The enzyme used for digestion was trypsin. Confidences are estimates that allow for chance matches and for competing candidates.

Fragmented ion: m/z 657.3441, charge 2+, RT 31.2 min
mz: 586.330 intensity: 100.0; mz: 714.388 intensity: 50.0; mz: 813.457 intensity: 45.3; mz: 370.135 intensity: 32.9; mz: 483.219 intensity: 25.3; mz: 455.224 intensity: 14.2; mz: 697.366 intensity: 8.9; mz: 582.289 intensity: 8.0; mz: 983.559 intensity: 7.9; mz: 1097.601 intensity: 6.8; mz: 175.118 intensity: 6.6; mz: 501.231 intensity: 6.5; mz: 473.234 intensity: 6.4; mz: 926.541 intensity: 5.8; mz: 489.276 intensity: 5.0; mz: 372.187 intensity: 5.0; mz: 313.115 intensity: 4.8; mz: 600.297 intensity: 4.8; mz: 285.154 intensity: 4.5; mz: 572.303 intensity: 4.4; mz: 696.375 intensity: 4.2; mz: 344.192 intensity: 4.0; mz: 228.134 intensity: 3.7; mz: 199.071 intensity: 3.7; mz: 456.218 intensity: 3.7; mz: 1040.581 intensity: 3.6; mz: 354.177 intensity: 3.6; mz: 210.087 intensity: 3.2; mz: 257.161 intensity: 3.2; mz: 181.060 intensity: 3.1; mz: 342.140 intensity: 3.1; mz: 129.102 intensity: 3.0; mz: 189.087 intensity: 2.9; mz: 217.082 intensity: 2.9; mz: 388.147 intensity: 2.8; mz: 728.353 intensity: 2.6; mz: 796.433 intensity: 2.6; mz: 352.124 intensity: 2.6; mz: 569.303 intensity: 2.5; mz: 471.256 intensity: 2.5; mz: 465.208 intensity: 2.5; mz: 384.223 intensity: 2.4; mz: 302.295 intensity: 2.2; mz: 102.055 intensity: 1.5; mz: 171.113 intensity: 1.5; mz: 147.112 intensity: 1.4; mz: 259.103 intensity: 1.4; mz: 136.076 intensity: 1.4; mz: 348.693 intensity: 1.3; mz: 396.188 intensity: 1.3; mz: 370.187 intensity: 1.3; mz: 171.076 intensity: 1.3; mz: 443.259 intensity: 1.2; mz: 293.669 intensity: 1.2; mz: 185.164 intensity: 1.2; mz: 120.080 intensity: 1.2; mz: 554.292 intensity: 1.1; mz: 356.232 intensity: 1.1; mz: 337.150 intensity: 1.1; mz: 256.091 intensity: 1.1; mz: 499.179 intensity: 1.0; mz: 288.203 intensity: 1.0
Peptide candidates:
1) ESGGGLVQPGGSLR | 99%
Calculated mass: 1312.6735 Da; Intensity explained: 83%; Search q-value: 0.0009; Precursor neutral mass: 1312.674 Da
Fragment annotation: a1 at 102.06; int GL at 171.11; y1 at 175.12; a2 at 189.09; b2-H2O at 199.07; b2 at 217.08; int VQ at 228.13; b3-H2O at 256.09; int SGGG at 259.10; int GGGL at 285.15; y2 at 288.20; b4-H2O at 313.12; y7-H2O++ at 348.69; b5-H2O at 370.14; b5 at 388.15; a6 at 473.23; b6-H2O at 483.22; y5 at 489.28; b6 at 501.23; y6-NH3 at 569.30; a7 at 572.30; b7-H2O at 582.29; y6 at 586.33; b7 at 600.30; y7-H2O at 696.38; y7-NH3 at 697.37; y7 at 714.39; b8 at 728.35; y8-NH3 at 796.43; y8 at 813.46; y9 at 926.54; y10 at 983.56; y11 at 1040.58; y12 at 1097.60